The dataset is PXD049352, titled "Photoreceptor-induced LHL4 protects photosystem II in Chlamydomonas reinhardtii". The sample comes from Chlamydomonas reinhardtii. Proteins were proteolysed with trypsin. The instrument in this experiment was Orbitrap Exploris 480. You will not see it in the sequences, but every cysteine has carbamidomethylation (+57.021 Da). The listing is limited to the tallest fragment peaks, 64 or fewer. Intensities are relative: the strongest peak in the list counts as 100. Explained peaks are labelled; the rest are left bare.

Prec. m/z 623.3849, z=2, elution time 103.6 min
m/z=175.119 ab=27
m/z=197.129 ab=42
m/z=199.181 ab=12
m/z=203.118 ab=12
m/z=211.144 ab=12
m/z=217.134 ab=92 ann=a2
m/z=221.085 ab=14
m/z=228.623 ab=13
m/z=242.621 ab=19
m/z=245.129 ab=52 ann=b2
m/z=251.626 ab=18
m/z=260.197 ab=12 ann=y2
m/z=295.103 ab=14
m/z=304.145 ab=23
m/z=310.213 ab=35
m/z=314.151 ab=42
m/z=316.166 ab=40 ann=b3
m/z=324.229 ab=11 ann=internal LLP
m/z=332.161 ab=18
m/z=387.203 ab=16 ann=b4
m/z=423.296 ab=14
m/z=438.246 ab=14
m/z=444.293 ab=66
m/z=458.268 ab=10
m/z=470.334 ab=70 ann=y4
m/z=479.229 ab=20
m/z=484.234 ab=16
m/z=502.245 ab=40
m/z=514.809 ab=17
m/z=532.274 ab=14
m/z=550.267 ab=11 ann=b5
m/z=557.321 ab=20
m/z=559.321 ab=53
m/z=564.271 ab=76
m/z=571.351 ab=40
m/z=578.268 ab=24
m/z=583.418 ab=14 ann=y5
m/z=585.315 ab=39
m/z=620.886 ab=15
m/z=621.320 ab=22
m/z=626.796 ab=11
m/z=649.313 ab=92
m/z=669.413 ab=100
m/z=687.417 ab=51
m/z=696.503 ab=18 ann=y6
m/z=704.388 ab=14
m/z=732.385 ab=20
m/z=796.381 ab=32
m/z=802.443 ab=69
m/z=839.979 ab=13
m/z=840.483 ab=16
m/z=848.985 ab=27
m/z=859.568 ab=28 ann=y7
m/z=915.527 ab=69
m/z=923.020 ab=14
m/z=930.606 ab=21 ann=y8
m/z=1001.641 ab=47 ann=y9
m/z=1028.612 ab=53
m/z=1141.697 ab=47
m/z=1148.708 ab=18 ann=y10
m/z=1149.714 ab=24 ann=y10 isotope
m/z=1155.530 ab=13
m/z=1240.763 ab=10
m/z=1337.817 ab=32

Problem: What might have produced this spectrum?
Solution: PFAAYLLPLLK (secure, 99%)

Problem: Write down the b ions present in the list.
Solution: b2, b3, b4 and b5.

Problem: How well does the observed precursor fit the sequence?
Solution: +1.6 ppm, based on a calculated m/z of 623.3839.